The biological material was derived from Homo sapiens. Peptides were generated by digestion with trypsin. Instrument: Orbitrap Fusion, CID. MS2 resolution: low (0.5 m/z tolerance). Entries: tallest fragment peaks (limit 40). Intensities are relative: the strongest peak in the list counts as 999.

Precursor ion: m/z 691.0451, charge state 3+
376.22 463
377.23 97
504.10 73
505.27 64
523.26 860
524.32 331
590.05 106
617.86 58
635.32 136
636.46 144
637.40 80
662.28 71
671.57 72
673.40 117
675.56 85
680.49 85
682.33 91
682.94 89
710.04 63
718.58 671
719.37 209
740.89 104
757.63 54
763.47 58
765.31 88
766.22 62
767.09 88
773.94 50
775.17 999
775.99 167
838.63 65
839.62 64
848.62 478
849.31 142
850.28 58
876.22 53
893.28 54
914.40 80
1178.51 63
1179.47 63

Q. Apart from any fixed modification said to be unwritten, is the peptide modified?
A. Yes, it has a TMT 6/10/11-plex tag on K17.

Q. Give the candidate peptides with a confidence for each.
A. MAATFIGNSTAIQELFK(tmt)
Confidence in the match: 0.99

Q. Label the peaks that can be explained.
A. 376.22: y1+, 523.26: y2+, 636.46: y3+, 765.31: y4+, 849.31: y13++, 635.32: b6+, 893.28: b9+, 1178.51: b12+, 718.58: b14++, 848.62: b16++, 590.05: y8++ or b12++, 775.17: b15++ or y12++, 377.23: y1+ iso1, 524.32: y2+ iso1

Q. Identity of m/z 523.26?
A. m/z: 523.26 | Ion: y2+ | Description: the last 2 residues (FK), charge 1+

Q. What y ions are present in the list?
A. y1, y2, y3, y4 and y13.